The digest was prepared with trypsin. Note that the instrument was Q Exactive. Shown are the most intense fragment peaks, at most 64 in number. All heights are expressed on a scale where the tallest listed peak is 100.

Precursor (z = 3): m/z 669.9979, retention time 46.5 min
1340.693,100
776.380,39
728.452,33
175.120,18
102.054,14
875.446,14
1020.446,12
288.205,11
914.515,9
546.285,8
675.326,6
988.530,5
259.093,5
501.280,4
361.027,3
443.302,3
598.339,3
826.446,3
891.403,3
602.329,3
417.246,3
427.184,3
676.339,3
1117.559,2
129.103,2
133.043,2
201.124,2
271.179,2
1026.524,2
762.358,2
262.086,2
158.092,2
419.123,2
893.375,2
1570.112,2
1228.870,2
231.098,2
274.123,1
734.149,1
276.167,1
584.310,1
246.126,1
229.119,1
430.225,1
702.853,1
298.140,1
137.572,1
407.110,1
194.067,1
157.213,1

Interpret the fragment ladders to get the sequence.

The precursor appears at m/z 669.9979 with charge 3+; its neutral mass is 2006.972 Da.

The y-ion series, read from the C-terminus, with a start of 19.018 (water plus a proton):
y1 175.120: +156.102 = R
y2 288.205: +113.085 = L/I
y3 417.246: +129.041 = E
y4 546.285: +129.039 = E
y5 675.326: +129.041 = E
y6 776.380: +101.054 = T
y7 875.446: +99.066 = V
y8 988.530: +113.084 = L/I
y9 1117.559: +129.029 = E
From: last y ion; to: whole peptide (MH+); difference: 890.42 = an unread stretch

b-ion series, N-terminus onward, starting at 1.007 (a proton):
b(n) 501.280: +500.273 = an unread stretch
b(n) 602.329: +101.049 = T
b(n) 762.358: +160.029 = C(+57.02)
b(n) 891.403: +129.045 = E
b(n) 1020.446: +129.043 = E

That gives [gap 500.273]TC(+57.02)EELVTEEELR; these steps do not settle the rest. L is written for L/I.

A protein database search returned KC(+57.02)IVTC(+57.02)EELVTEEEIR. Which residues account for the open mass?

500.273: KC(+57.02)IV, 500.278 by calculation
Whole peptide: calculated 2006.965 Da, measured 2006.972.

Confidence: very high, 99%
Explained peaks: 175.120 is y1 | 288.205 is y2 | 417.246 is y3 | 546.285 is y4 | 675.326 is y5 | 776.380 is y6 | 875.446 is y7 | 988.530 is y8 | 1117.559 is y9 | 501.280 is b4 | 602.329 is b5 | 762.358 is b6 | 891.403 is b7 | 1020.446 is b8 | 158.092 is y1-NH3 | 271.179 is y2-NH3 | 419.123 is int. C(+57.02)EE | 102.054 is imm E | 133.043 is imm C(cam)